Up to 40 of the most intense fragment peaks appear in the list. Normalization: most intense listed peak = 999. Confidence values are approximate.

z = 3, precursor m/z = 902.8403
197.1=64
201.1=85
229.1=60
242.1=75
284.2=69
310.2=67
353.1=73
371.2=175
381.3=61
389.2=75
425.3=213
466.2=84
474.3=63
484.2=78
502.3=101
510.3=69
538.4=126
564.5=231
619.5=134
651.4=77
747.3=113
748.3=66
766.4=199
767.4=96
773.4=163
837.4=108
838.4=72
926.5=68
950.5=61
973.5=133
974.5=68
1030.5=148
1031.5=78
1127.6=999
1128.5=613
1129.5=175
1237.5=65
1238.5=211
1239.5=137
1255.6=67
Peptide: not identified
Precursor neutral mass: 2705.499 Da

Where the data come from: Sample organism: Homo sapiens. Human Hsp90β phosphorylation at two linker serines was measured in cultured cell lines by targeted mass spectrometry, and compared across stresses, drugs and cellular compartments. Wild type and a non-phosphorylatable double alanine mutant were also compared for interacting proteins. The mass spectrometer was Orbitrap Fusion. Fragments were measured at unit resolution, so match them within 0.5 m/z.